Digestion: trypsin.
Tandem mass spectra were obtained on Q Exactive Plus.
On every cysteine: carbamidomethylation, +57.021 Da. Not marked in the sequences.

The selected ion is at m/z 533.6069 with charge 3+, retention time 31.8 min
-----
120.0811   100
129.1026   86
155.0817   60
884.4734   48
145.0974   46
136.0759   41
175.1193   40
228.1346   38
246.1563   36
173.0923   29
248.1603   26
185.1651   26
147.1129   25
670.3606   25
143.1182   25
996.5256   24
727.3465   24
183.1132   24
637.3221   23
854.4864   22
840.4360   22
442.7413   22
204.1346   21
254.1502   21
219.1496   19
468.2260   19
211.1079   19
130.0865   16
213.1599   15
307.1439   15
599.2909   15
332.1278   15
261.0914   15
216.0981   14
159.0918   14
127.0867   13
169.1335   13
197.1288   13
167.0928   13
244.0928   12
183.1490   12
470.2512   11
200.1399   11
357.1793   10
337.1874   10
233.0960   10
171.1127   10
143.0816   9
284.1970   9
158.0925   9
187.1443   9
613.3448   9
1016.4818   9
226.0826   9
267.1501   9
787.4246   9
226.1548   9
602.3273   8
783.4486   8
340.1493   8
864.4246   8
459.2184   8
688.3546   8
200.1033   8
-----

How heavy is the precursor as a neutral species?
1597.799 Da, calculated as (m/z − 1.00728) × 3.

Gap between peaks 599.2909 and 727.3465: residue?
The difference is 128.0556, which corresponds to glutamine (Q), residue mass 128.0586.

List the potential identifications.
TAMEAVGVIQETHGR
How sure: 90%
Next best: -

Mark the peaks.
- a2, 145.10
- b2-H2O, 155.08
- y1-NH3, 158.09
- b2, 173.09
- y1, 175.12
- int. AVG, 228.13
- int. AME, 332.13
- int. EAVG, 357.18
- y4, 470.25
- y5, 599.29
- y6, 727.35
- y7, 840.44
- y9, 996.53

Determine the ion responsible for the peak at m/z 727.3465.
m/z 727.3465 is identified as y6, representing the last 6 residues (QETHGR), charge 1+.

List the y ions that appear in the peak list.
y1, y4, y5, y6, y7 and y9.

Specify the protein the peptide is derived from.
Uncharacterized protein (PHATRDRAFT_19901, B7FXQ3), residues 854 to 868.